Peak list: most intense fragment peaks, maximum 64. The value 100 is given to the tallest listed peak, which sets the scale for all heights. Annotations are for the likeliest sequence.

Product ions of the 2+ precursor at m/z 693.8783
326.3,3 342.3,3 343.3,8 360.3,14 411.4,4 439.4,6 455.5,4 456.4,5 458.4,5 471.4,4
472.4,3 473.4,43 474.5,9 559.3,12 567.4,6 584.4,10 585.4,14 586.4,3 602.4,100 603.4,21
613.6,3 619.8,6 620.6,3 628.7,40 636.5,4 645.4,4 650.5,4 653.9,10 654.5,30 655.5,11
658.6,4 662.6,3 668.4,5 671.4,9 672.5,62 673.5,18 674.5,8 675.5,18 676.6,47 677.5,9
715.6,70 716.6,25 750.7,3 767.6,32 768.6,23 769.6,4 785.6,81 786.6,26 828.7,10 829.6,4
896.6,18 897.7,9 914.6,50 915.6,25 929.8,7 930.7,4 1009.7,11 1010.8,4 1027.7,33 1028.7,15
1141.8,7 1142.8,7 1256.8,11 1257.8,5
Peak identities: y3-H2O at 342.3 | y3-NH3 at 343.3 | y3 at 360.3 | y4-NH3 at 456.4 | b4 at 458.4 | y4 at 473.4 | y4 13C at 474.5 | b5 at 559.3 | y5-H2O at 584.4 | y5-NH3 at 585.4 | y5-NH3 13C at 586.4 | y5 at 602.4 | y5 13C at 603.4 | b6-H2O at 654.5 | b6-H2O 13C at 655.5 | b6 at 672.5 | b6 13C at 673.5 | y6 at 715.6 | y6 13C at 716.6 | b7-H2O at 767.6 | b7 at 785.6 | b7 13C at 786.6 | y7 at 828.7 | y7 13C at 829.6 | b8-H2O at 896.6 | b8-H2O 13C at 897.7 | b8 at 914.6 | b8 13C at 915.6 | y8 at 929.8 | y8 13C at 930.7 | b9-H2O at 1009.7 | b9-H2O 13C at 1010.8 | b9 at 1027.7 | b9 13C at 1028.7 | b10 at 1141.8
Best match: TLDQTLLELNNL (confidence 99%)
Modified residues: none; Calculated mass: 1385.7402 Da; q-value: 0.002; Measured neutral mass: 1385.742 Da; Residues whose order the peaks leave open: T1-Q4, N11-L12

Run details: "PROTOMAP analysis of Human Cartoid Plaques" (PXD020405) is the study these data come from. Sample source (organism): Homo sapiens. Conditions of this sample: material: carotid atherosclerotic plaque tissue; clinical group: carotid atherosclerosis; method: SDS-PAGE in-gel tryptic digest, label-free LC-MS/MS; fraction: gel band 14. The peptides come from proteins digested with trypsin. Dissociation method: CID. Fragments were measured at unit resolution, so match them within 0.5 m/z.